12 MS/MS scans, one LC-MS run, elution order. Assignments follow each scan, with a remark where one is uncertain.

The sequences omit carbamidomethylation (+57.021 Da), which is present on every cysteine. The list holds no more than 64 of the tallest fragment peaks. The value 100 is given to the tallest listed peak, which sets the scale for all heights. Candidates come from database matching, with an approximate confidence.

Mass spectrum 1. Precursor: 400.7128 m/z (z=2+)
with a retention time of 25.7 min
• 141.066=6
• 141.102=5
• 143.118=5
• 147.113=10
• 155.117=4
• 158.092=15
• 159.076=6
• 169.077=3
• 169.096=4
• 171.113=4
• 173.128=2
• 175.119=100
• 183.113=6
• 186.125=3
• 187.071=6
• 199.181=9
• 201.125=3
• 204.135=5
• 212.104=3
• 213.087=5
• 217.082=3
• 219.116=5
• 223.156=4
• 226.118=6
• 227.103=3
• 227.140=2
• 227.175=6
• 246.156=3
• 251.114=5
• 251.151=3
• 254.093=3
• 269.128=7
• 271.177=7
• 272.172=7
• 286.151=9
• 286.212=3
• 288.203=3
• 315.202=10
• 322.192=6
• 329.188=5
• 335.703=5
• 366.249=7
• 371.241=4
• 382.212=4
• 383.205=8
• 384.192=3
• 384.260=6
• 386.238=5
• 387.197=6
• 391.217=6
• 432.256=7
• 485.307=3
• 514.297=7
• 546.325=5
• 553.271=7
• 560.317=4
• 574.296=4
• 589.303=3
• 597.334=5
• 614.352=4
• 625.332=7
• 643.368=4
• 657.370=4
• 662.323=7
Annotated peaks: y1 +K 147.113; y3 +PA 315.202; y4 +A 386.238; y5 +V 485.307; y6 +E 614.352; b2 +AD 187.071; y2-NH3 201.125; a2 159.076
Hits:
#1 ADEVAPAK (90%)
Chemical formula: C34H57N9O13 | Precursor mass error: +4.3 ppm | Bond coverage: 5 of 7 | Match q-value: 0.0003 | Protein match: ATP-citrate synthase (Acly, P16638) | Location: 460-467 | Neutral mass: 799.411 Da

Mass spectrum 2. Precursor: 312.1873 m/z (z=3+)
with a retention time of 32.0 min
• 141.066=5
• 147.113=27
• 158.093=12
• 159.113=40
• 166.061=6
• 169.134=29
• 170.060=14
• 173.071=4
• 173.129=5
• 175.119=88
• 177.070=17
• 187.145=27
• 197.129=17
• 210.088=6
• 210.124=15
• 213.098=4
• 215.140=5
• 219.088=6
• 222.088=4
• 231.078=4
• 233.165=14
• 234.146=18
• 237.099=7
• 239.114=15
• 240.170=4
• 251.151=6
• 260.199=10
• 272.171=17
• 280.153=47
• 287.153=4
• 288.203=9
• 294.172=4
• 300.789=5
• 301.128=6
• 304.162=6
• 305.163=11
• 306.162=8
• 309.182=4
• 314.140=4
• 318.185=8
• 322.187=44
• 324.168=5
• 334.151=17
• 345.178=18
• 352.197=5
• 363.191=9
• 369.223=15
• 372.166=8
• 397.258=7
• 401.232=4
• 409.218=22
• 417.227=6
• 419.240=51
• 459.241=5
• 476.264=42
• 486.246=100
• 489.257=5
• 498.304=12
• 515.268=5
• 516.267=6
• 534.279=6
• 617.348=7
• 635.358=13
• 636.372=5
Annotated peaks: y1 +K 147.113; y2 +L 260.199; y3 +H 397.258; y4 +T 498.304; y5 +H 635.358; y5 2+ 318.185; y5-H2O 617.348; y5-H2O 2+ 309.182; b4-H2O 419.240; b4-H2O 2+ 210.124; a2 173.129
Hits:
#1 LSVHTHLK (99%)
Chemical formula: C42H71N13O11 | Precursor mass error: +0.5 ppm | Bond coverage: 5 of 7 | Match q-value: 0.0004 | Protein match: WASH complex subunit 4 (Washc4, A0ABK0LHS6) | Location: 686-693 | Neutral mass: 933.540 Da

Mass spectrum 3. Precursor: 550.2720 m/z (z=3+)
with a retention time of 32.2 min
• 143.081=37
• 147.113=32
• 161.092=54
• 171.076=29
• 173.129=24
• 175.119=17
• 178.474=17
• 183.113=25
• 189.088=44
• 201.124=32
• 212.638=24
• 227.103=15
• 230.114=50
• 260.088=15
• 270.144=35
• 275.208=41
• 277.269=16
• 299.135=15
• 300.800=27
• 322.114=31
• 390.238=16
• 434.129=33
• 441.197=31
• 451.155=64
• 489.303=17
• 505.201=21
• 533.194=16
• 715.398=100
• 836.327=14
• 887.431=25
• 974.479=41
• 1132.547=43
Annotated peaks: y1 +K 147.113; y2 +K 275.208; y3 +D 390.238; y4 +V 489.303; y6 +PE 715.398; y9 +SGD 974.479; y11 +SA 1132.547; b2 +ST 189.088; b2-H2O 171.076; b3-H2O 270.144; a2 161.092; int. TV-CO 173.129; int. TV-H2O 183.113; int. TV 201.124; int. PE 227.103; int. TQ 230.114; int. SGD 260.088; int. DPEV 441.197
Hits:
#1 STVTQSASGDPEVDKK (99%)
Chemical formula: C67H113N19O29 | Precursor mass error: -0.6 ppm | Bond coverage: 8 of 15 | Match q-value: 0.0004 | Protein match: Eukaryotic translation initiation factor 2A (Eif2a, A0A8I6GH40) | Location: 564-579 | Neutral mass: 1647.794 Da

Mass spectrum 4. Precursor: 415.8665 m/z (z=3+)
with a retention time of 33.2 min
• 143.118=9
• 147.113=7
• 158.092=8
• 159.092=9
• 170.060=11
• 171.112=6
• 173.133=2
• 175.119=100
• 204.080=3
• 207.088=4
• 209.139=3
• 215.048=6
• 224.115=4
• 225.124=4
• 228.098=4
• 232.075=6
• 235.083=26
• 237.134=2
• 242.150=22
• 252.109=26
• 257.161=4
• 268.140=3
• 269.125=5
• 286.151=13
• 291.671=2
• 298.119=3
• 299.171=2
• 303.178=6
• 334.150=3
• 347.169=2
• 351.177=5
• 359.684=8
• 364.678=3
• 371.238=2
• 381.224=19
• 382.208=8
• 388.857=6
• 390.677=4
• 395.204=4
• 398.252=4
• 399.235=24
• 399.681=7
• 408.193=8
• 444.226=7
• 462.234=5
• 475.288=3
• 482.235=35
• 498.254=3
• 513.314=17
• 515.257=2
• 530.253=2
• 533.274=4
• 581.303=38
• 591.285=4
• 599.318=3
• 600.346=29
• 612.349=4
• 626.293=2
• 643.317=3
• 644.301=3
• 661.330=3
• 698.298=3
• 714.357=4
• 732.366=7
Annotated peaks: y1 +K 147.113; y4 +SQL 475.288; y5 +H 612.349; y8 2+ +M(+15.99)YH 530.253; y6-NH3 732.366; y8-CH4SO 2+ 498.254; imm W 159.092
Hits:
#1 WM(+15.99)YHHSQLK (90%)
Chemical formula: C57H80N16O14S | Precursor mass error: +1.3 ppm | Bond coverage: 4 of 8 | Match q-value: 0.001 | Protein match: Aldo-keto reductase family 7 member A3 (Akr7a3, P38918) | Location: 266-274 | Neutral mass: 1244.578 Da

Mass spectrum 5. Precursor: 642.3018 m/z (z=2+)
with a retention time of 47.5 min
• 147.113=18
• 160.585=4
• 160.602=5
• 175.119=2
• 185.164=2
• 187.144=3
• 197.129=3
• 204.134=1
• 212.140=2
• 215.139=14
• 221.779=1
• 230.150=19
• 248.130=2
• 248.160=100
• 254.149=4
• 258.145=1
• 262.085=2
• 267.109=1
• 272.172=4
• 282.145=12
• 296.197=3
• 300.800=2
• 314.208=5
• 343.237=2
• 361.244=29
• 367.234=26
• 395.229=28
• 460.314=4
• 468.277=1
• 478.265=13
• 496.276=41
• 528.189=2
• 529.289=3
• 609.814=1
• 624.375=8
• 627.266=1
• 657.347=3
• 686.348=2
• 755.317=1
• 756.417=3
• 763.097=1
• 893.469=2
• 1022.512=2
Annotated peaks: y1 +R 175.119; y2 +P 272.172; y4 +AW 529.289; y5 +Q 657.347; y6 +V 756.417; y7 +H 893.469; y8 +E 1022.512; b2 +TC 262.085; b4 +EH 528.189; b6 +VQ 755.317
Hits:
#1 TCEHVQAWPR (90%)
Chemical formula: C55H82N18O16S | Precursor mass error: +1.1 ppm | Bond coverage: 7 of 9 | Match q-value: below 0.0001 | Protein match: Cytochrome P450 1A2 (Cyp1a2, P04799) | Location: 501-510 | Neutral mass: 1282.589 Da

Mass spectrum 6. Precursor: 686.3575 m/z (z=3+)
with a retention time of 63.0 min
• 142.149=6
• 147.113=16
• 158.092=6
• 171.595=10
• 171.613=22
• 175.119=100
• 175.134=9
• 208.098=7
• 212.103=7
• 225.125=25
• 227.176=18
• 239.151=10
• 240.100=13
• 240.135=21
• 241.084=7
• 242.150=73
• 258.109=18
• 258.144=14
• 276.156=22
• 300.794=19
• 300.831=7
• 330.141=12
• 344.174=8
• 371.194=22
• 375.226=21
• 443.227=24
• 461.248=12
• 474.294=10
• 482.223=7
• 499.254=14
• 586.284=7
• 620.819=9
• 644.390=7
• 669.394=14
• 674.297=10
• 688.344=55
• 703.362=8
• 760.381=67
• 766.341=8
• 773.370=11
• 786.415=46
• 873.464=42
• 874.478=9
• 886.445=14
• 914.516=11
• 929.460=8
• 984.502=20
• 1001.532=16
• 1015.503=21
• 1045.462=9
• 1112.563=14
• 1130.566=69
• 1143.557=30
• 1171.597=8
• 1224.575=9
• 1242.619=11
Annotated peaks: y1 +R 175.119; y4 +ATN 461.248; y6 2+ +PE 344.174; y7 +V 786.415; y8 +K 914.516; y10 +EQ 1171.597; y16 2+ 929.460; b6 674.297; b7 +V 773.370; b8 +L 886.445; b9 +E 1015.503; b10 +Q 1143.557; y1-NH3 158.092; y4-H2O 443.227; b9-H2O 2+ 499.254; int. LEQ 371.194
Hits:
#1 KATEEDVLEQKVPEATNR (99%)
Chemical formula: C86H145N25O33 | Precursor mass error: +3.4 ppm | Bond coverage: 10 of 17 | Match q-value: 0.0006 | Neutral mass: 2056.051 Da

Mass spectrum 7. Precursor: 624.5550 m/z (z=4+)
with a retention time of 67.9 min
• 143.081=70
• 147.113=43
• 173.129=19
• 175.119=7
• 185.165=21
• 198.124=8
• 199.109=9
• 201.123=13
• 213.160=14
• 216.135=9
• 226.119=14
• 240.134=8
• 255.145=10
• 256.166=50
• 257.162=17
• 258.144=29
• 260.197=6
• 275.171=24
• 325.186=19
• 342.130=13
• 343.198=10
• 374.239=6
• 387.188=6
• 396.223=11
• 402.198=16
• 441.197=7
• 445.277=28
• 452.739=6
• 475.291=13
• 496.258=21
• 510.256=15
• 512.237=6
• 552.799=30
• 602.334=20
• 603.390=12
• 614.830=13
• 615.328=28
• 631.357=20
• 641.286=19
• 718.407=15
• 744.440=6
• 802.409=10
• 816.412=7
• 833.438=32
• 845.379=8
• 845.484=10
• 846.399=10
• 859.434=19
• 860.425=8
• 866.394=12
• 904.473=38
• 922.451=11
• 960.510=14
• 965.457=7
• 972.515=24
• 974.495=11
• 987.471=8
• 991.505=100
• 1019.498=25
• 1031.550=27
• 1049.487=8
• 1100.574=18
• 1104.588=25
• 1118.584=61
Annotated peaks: y1 +R 175.119; y9 922.451; y10 +P 1019.498; y10 2+ 510.256; b5 512.237; b6 +E 641.286; b8 +PQ 866.394; b9 +V 965.457
Hits:
#1 HSLSSEPQVPEDVAPPGSSPHANR (90%)
Chemical formula: C105H163N33O38 | Precursor mass error: +2.9 ppm | Bond coverage: 7 of 23 | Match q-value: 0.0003 | Neutral mass: 2494.191 Da

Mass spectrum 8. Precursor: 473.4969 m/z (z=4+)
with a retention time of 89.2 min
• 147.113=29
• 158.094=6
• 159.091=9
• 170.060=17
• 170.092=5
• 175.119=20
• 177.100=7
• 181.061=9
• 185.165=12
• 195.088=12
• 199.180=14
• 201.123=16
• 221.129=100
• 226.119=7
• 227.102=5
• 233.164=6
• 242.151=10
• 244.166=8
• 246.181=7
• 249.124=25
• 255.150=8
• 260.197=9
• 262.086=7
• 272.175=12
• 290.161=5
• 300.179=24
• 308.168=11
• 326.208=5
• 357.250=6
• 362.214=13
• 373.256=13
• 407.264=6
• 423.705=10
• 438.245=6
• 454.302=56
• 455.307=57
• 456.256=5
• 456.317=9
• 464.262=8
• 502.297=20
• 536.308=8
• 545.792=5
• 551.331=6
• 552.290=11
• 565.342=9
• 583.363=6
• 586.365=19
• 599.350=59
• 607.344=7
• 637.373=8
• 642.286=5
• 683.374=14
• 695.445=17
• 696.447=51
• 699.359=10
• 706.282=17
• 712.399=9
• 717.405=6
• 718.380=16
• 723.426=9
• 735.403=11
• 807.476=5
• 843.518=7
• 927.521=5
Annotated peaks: y1 +R 175.119; y5 586.365; y6 +H 723.426; y6 2+ 362.214; y8 +GF 927.521; y8 2+ 464.262; y9 2+ +Y 545.792; b5 599.350; b5 2+ 300.179; y1-NH3 158.094; y4-NH3 456.256; a2 199.180
Hits:
#1 LIKEDDSYGFHLNAIR (90%)
Chemical formula: C85H131N23O26 | Precursor mass error: -2.7 ppm | Bond coverage: 6 of 15 | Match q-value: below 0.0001 | Protein match: Na(+)/H(+) exchange regulatory cofactor NHE-RF3 (Pdzk1, Q9JJ40) | Location: 381-396 | Neutral mass: 1889.958 Da

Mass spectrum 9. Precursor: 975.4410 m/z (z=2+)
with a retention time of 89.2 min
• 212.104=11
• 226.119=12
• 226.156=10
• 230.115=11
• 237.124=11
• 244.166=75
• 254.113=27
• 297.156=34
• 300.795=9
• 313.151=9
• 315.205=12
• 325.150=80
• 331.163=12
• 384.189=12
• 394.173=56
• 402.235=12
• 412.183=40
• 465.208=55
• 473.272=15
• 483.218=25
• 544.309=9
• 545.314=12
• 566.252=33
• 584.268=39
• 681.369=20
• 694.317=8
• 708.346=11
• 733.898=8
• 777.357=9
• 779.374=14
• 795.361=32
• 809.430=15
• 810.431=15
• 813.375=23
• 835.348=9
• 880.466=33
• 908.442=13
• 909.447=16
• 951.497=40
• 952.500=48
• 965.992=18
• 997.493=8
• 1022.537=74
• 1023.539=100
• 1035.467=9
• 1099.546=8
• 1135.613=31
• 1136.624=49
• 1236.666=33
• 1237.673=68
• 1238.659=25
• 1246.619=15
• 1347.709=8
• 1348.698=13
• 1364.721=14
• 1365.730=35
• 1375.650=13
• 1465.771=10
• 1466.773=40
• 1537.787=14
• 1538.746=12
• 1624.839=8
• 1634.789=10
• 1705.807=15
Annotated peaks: y9 1099.546; y10 +F 1246.619; y11 +E 1375.650; y12 +Y 1538.746; a2 237.124
Hits:
#1 TYM(+15.99)YEFQYRPSFSSK (90%)
Chemical formula: C90H124N20O27S | Precursor mass error: +0.5 ppm | Bond coverage: 4 of 14 | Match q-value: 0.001 | Neutral mass: 1948.867 Da

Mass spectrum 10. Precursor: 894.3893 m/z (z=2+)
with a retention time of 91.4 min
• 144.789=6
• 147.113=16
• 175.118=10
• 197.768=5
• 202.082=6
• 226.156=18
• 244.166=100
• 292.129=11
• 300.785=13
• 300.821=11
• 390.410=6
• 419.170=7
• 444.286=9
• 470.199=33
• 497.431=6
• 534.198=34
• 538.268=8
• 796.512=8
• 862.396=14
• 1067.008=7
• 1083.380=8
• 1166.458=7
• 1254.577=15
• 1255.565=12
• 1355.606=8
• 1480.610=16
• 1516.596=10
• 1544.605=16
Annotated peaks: y1 +K 147.113; y2 +P 244.166; y4 +SL 444.286; y10 1254.577; b3 +RM(+15.99)D 419.170; b4 +D 534.198; b8 1083.380; b12 1544.605; y2-H2O 226.156; b4-CH4SO 470.199; b9-CH4SO 1166.458; b12-CH4SO 1480.610; int. NS 202.082
Hits:
#1 RM(+15.99)DDPECYFNSLPK (90%)
Chemical formula: C76H114N20O26S2 | Precursor mass error: -0.8 ppm | Bond coverage: 6 of 13 | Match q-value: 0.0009 | Neutral mass: 1786.764 Da

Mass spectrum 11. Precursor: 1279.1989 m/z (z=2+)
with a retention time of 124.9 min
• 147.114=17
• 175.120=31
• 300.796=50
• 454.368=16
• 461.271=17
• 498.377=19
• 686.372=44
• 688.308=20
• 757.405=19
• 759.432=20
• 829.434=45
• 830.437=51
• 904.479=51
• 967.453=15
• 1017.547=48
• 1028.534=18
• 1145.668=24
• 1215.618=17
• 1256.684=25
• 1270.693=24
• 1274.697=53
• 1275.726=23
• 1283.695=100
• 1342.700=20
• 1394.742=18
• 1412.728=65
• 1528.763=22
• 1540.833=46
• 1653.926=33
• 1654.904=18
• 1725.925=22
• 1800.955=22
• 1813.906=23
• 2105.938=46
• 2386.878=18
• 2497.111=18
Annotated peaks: y1 +K 147.114; y4 +SNL 461.271; y7 +ANL 759.432; y12 1283.695; y13 +E 1412.728; y14 +K 1540.833; y15 +L 1653.926; y16 +F 1800.955; b6 686.372; b7 +A 757.405; b8 +F 904.479; b9 +L 1017.547; b10 +K 1145.668; b11 +E 1274.697; y13-H2O 1394.742; b11-H2O 1256.684; precursor-NH3 2+ 1270.693
Hits:
#1 KISELDAFLKEPALNEANLSNLK (90%)
Chemical formula: C114H189N29O37 | Precursor mass error: +1.3 ppm | Bond coverage: 9 of 22 | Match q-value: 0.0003 | Protein match: Proteasome activator complex subunit 1 (Psme1, Q63797) | Location: 36-58 | Neutral mass: 2556.383 Da

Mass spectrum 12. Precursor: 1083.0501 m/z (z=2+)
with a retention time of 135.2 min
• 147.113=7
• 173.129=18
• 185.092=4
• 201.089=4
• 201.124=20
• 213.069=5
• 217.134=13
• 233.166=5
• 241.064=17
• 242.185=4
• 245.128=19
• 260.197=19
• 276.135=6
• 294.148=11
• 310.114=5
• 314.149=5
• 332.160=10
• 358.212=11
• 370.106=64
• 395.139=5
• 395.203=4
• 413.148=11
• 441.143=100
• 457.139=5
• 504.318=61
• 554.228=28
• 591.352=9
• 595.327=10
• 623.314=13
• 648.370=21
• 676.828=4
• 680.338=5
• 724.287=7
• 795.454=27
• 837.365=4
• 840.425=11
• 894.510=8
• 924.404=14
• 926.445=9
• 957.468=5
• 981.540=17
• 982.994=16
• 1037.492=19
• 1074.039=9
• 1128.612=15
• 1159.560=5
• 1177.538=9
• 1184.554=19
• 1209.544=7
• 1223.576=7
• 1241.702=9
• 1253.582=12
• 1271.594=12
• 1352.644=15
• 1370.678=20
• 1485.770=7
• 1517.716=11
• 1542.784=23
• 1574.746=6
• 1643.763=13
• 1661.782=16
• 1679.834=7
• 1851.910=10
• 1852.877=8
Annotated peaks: y1 +K 147.113; y2 +L 260.197; y4 +PF 504.318; y5 +S 591.352; y6 +G 648.370; y8 +VF 894.510; y9 +S 981.540; y10 +F 1128.612; y11 +L 1241.702; y13 +DE 1485.770; y14 +G 1542.784; y15 +H 1679.834; y15 2+ 840.425; y17 +GD 1851.910; y17 2+ 926.445; y18 2+ +I 982.994; b2 +TV 201.124; b6 623.314; b7 +G 680.338; b9 +DE 924.404; b10 +L 1037.492; b11 +F 1184.554; b12 +S 1271.594; b13 +V 1370.678; b14 +F 1517.716; b15 +G 1574.746; b16 +S 1661.782; y2-H2O 242.185; b12-H2O 1253.582; b13-H2O 1352.644; b13-H2O 2+ 676.828; b16-H2O 1643.763; a2 173.129; precursor-H2O 2+ 1074.039; int. SP 185.092; int. PF-CO 217.134; int. PF 245.128; int. GDH 310.114; int. SPF-H2O 314.149; int. SPF 332.160; int. PFL 358.212
Hits:
#1 TVIGDHGDELFSVFGSPFLK (50%)
#2 TVIGDHGDEIFSVFGSPFLK (50%)
Neutral mass: 2164.086 Da

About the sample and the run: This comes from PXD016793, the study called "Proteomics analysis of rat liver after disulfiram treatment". Species sampled: Rattus norvegicus. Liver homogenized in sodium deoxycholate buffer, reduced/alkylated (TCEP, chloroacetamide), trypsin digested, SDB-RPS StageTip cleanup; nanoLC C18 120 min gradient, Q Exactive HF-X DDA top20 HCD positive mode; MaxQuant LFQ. The sample: strain: Sprague-Dawley; material: liver; treatment: none (standard diet alone); dose: 0 mg/kg body weight; medium: standard diet; time: 12 weeks. Digestion: trypsin. MS/MS fragmentation: HCD.